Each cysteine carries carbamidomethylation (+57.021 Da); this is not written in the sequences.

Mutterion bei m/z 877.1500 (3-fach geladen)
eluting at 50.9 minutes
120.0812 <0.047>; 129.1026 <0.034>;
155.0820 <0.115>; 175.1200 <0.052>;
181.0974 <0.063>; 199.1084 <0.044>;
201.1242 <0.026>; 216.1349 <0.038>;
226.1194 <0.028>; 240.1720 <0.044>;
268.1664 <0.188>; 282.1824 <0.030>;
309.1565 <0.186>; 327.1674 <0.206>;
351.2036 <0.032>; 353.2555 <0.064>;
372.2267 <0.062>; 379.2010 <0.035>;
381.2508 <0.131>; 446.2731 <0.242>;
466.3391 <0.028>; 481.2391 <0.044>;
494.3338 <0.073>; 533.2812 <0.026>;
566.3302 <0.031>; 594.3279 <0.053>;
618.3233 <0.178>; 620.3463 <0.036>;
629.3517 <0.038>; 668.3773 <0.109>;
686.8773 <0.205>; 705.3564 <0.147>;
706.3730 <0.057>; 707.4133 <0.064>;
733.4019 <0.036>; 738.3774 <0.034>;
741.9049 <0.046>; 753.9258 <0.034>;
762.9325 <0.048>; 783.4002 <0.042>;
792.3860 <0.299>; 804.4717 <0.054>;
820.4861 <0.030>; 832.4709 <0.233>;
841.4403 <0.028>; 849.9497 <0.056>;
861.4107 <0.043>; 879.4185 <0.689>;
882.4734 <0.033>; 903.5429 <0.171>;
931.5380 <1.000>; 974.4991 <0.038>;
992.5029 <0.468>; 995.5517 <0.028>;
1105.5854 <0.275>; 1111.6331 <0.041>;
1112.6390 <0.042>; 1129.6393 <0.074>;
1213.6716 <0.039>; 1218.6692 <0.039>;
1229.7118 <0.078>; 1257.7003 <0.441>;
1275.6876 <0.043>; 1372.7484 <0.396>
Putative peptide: [Carbamyl]-FVSRISVVPTQPGLLLSSSGDGTLR (very strong, 99%)
Modified residues: carbamylation on the N-terminus | Theoretical neutral mass: 2628.4235 Da | Backbone bonds with an ion: 16 of 24 | From protein: tRNA (guanine-N(7)-)-methyltransferase non-catalytic subunit WDR4 (WDR4, P57081) | Location: 190-214 | Taxon: Homo sapiens | Measured neutral mass: 2628.428 Da | Stretches of unproven order: F1-R4, I5-S6, P9-T10, G20-D21, G22-L24
Ions assigned:
120.0812 → immonium F
155.0820 → internal PG
175.1200 → y1
181.0974 → internal PT-H2O
199.1084 → internal PT
201.1242 → internal IS
226.1194 → internal QP
268.1664 → internal PGL
309.1565 → internal PTQ-H2O
327.1674 → internal PTQ
372.2267 → y3-NH3
381.2508 → internal PGLL
446.2731 → y4
481.2391 → internal PTQPG
494.3338 → internal PGLLL
533.2812 → b4
594.3279 → internal PTQPGL
618.3233 → y6
620.3463 → b11-H2O 2+
629.3517 → b11 2+
686.8773 → y14 2+
705.3564 → y7
733.4019 → b6
741.9049 → y15-H2O 2+
753.9258 → b14-H2O 2+
762.9325 → b14 2+
792.3860 → y8
804.4717 → a7
832.4709 → b7
841.4403 → y17-NH3 2+
849.9497 → y17 2+
861.4107 → y9-H2O
879.4185 → y9
903.5429 → a8
931.5380 → b8
974.4991 → y10-H2O
992.5029 → y10
1105.5854 → y11
1111.6331 → b10-H2O
1112.6390 → b10-H2O M+1
1129.6393 → b10
1218.6692 → y12
1257.7003 → b11
1275.6876 → y13
1372.7484 → y14

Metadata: The sample analysed here came from Homo sapiens. Fragmentation: HCD.